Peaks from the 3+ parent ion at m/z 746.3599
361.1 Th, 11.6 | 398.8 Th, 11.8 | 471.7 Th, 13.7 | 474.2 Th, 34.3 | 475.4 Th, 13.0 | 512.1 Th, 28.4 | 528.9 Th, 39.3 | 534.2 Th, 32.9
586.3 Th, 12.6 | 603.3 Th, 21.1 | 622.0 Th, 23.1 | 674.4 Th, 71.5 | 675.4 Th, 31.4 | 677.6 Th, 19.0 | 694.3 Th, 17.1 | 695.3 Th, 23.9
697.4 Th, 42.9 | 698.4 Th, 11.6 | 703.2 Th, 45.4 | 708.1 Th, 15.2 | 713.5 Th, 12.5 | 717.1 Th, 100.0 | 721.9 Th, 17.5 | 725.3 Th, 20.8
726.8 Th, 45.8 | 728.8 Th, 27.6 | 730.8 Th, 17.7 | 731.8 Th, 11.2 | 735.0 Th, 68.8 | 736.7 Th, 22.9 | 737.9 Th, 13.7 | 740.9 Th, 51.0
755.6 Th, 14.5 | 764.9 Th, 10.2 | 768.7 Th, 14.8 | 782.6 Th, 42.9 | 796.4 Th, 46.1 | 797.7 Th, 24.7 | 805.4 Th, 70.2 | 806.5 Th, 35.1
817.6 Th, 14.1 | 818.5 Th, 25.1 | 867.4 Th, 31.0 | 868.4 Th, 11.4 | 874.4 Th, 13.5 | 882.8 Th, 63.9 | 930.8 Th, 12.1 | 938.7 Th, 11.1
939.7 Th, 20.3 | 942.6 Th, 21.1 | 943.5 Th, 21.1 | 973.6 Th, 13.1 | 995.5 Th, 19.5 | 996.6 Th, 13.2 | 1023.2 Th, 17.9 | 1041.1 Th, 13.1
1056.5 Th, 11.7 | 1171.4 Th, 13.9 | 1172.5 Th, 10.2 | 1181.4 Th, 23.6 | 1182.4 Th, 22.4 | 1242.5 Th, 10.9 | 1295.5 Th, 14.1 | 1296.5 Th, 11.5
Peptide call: [TMT6plex]-SC[Carbamidomethyl]GYVAQADNHMAELSVR
Conf.: 99%
Theoretical neutral mass: 2236.0568 Da | Precursor error: +0.5 ppm | Intensity explained: 56% | Bond coverage: 13 of 17 | Organism: Saccharomyces cerevisiae | Precursor neutral mass: 2236.058 Da
Labelled peaks: 717.1 is b11²⁺, 674.4 is y6, 805.4 is y7, 882.8 is b14²⁺, 796.4 is b5, 697.4 is b4, 782.6 is b12²⁺, 528.9 is y9²⁺, 806.5 is y7 isotope, 474.2 is y4, 534.2 is b3, 675.4 is y6 isotope, 867.4 is b6, 1181.4 is b9, 622.0 is y11²⁺, 603.3 is y5, 942.6 is y8, 995.5 is b7, 1023.2 is b17-H2O²⁺, 1171.4 is y10, 471.7 is y8²⁺, 996.6 is b7 isotope, 973.6 is b16-H2O²⁺, 475.4 is y4 isotope, 586.3 is y10²⁺ or y5-NH3, 1056.5 is y9, 361.1 is y3, 698.4 is b4 isotope, 868.4 is b6 isotope, 1242.5 is y11, 1172.5 is y10 isotope

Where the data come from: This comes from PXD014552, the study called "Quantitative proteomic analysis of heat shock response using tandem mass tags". The sample derives from Saccharomyces cerevisiae. Yeast proteome changes during the heat shock response were quantified with TMT 2-plex labelling to assess the precision of peptide-level quantitation using multinotch MS3. Each labelled mix combines two conditions, was fractionated by basic-pH reversed-phase chromatography, and was analysed as a series of fractions; three such experiments were run. The sample: run type: fraction series; method: TMT 2-plex, multinotch SPS-MS3, Orbitrap Fusion; fraction: super-fraction 7. Fragments were measured at unit resolution, so match them within 0.5 m/z.